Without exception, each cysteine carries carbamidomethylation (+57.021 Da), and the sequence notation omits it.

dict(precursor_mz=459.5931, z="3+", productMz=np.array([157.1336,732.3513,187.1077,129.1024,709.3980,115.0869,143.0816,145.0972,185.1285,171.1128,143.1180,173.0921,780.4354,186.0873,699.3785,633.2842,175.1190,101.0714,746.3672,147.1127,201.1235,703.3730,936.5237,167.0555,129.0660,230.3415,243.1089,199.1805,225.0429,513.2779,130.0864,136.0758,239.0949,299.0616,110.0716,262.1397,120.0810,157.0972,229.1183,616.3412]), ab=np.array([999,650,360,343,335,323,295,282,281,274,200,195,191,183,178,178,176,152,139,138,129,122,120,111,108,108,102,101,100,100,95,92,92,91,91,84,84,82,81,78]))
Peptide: AALGQGVAPVHTQK - 0.90
Elemental formula: C60H101N19O18
Theoretical neutral mass: 1375.7572 Da
Intensity explained: 29%
Protein match: Treacle protein (Tcof1, O08784)
Precursor neutral mass: 1375.757 Da
Assigned peaks:
y1	147.1127
y4	513.2779
y6	709.3980
y7	780.4354
y9	936.5237
b2	143.0816
y1-H2O	129.1024
y1-NH3	130.0864
a2	115.0869
internal-GQG	243.1089
imm Q	101.0714
imm H	110.0716

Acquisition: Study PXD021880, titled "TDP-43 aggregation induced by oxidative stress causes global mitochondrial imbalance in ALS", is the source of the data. The analysed material came from Mus musculus. The protease used was trypsin. Instrument: Q Exactive HF. Peaks come from MaxQuant's processed lists, in which most multiply charged fragments are given as 1+.